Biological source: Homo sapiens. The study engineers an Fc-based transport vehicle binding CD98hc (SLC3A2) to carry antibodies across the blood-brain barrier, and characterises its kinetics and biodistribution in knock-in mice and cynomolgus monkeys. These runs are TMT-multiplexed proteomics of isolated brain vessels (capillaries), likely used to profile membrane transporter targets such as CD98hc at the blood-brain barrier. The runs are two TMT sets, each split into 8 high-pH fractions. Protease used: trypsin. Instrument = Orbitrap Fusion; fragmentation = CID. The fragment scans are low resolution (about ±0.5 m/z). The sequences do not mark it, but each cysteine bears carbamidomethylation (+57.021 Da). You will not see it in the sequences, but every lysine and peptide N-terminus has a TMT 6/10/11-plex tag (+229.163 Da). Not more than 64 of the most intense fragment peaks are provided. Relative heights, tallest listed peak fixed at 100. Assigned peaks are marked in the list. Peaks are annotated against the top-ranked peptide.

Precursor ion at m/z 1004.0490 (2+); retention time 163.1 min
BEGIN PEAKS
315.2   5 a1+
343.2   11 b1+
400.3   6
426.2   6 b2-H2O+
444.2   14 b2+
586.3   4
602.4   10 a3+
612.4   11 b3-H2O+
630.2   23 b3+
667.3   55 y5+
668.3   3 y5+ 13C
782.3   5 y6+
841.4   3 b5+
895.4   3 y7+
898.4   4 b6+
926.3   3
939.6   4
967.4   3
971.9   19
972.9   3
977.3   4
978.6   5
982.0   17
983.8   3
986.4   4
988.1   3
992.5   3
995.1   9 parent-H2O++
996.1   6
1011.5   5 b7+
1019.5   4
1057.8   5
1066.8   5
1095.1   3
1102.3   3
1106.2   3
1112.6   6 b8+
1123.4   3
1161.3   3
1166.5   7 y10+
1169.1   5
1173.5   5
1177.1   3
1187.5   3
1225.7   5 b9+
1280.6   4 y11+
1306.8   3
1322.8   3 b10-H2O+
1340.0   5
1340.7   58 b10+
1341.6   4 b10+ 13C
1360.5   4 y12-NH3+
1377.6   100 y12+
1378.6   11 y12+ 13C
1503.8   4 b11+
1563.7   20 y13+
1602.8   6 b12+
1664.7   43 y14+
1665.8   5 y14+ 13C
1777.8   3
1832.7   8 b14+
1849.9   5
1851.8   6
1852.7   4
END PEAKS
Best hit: ITWPNGLTLDYVTER
ID confidence: 0.90
Runners-up: none found
Modifications: only the fixed ones
Explained intensity: 74%
Backbone bonds with an ion: 13 of 14
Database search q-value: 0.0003
Source protein: Prolow-density lipoprotein receptor-related protein 1 (LRP1, Q07954)
Precursor neutral mass: 2006.083 Da